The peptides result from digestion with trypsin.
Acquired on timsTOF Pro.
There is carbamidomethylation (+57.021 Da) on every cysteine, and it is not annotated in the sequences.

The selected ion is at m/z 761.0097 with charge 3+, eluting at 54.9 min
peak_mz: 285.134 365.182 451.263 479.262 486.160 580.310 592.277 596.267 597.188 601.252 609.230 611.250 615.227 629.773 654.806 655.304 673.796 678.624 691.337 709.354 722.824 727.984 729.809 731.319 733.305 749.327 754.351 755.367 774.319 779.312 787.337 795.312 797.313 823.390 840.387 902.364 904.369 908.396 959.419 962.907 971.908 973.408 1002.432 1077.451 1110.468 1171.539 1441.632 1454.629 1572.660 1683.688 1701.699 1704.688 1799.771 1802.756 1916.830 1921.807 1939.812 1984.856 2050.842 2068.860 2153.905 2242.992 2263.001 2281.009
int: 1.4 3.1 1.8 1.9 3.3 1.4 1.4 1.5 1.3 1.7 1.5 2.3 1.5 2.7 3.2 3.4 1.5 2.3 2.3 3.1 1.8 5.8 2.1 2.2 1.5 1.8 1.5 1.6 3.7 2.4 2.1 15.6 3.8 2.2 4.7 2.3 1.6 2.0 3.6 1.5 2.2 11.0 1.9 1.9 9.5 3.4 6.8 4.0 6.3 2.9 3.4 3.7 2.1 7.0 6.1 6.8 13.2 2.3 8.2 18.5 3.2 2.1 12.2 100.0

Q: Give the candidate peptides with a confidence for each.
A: VLEHTEMPSFHAQYMDSMK (confidence 0.99)

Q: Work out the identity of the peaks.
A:
m/z 365.18: y3
m/z 451.26: a4
m/z 479.26: b4
m/z 580.31: b5
m/z 611.25: y5
m/z 654.81: b11++
m/z 655.30: b11++ M+1
m/z 691.34: b6-H2O
m/z 709.35: b6
m/z 727.98: y18+++
m/z 754.35: b13++
m/z 774.32: y6
m/z 840.39: b7
m/z 902.36: y7
m/z 973.41: y8
m/z 1002.43: b17++
m/z 1110.47: y9
m/z 1171.54: b10
m/z 1441.63: y12
m/z 1572.66: y13
m/z 1683.69: y14-H2O
m/z 1701.70: y14
m/z 1802.76: y15
m/z 1916.83: b16
m/z 1921.81: y16-H2O
m/z 1939.81: y16
m/z 2050.84: y17-H2O
m/z 2068.86: y17
m/z 2281.01: precursor